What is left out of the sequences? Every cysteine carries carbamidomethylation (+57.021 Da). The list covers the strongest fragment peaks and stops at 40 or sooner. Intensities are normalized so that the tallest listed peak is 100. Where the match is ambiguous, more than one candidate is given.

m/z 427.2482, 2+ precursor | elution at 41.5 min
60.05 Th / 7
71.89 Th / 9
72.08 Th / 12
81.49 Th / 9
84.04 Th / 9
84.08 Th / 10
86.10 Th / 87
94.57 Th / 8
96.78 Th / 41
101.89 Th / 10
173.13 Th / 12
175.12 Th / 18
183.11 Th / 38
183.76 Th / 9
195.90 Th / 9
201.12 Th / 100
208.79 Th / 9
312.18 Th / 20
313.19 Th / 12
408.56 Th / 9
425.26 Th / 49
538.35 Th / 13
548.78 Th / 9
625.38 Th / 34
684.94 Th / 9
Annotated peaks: 175.12 is y1 +R, 312.18 is y2 +H, 425.26 is y3 +I, 538.35 is y4 +I, 625.38 is y5 +S, 313.19 is y5^2+, 201.12 is a2, 60.05 is imm S, 72.08 is imm V, 84.04 is imm E-H2O, 86.10 is imm L/I
Putative peptide: EVSIIHR, probability 0.99
Chemical formula: C37H64N12O11
Monoisotopic mass: 852.4818 Da
Explained intensity: 65%
Bond coverage: 5 of 6
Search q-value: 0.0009
Neutral mass: 852.482 Da

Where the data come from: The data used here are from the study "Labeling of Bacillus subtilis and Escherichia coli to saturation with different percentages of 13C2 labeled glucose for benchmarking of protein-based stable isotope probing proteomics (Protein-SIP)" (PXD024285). Species in the dataset: Escherichia coli and Bacillus subtilis subsp. subtilis 6051-HGW. Recorded for this sample: strain: ATCC 6051; material: cells; medium: Bacillus minimal medium with glucose; treatment: glucose-2-13C labeling; dose: 0% 13C2 glucose (natural abundance). Peptides were produced with trypsin as the protease. Measured on Q Exactive Plus (HCD).